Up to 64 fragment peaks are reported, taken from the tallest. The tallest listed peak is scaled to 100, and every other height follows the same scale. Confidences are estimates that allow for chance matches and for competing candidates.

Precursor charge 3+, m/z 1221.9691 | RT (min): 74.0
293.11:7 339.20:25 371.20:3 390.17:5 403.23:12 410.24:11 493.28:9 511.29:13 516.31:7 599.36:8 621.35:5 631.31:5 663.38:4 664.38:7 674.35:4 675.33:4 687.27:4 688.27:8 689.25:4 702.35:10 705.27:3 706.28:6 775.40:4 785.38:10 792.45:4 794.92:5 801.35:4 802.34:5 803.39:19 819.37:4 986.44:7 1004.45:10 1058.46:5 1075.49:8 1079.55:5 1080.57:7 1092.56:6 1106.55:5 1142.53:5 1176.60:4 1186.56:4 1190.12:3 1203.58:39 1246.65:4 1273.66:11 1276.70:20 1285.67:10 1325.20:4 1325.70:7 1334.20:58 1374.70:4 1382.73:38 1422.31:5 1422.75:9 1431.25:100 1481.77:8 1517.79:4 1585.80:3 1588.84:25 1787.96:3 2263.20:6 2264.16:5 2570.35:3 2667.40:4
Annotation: b2 = 293.11 | internal-PIQ = 339.20 | y3 = 371.20 | b3 = 390.17 | internal-PIQA = 410.24 | internal-PIQAT = 511.29 | internal-PPPPPL = 599.36 | y5 = 621.35 | b5 = 631.31 | a6 = 674.35 | b6 = 702.35 | a7 = 775.40 | b7-H2O = 785.38 | y15^2 = 794.92 | b7 = 803.39 | y10 = 1080.57 | y12 = 1276.70 | y24^2 = 1285.67 | y25-H2O^2 = 1325.20 | y25-NH3^2 = 1325.70 | y25^2 = 1334.20 | y26^2 = 1382.73 | y27^2 = 1431.25 | y28^2 = 1481.77 | y15 = 1588.84 | y24 = 2570.35 | y25 = 2667.40
Candidate sequences: {"YEPIQATPPPPPLPSQYAQPSQPVTSASLHIHSK": "probable"}
Theoretical neutral mass: 3662.8733 Da | Precursor error: +3.3 ppm | Explained intensity: 63% | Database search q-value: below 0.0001 | Residues whose order the peaks leave open: Y1-E2, I4-Q5, P11-Q19, P20-Q22, P23-V24, T25-L29, H30-I31, H32-K34

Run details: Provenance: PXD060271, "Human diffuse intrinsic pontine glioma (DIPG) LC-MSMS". Organism of origin: Homo sapiens. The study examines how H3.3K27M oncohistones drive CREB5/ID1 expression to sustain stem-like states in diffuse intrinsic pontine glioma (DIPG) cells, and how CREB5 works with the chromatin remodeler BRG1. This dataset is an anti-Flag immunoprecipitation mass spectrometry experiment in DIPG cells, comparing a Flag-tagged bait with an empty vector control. The proteins had been digested by trypsin. Measured on Q Exactive HF (HCD).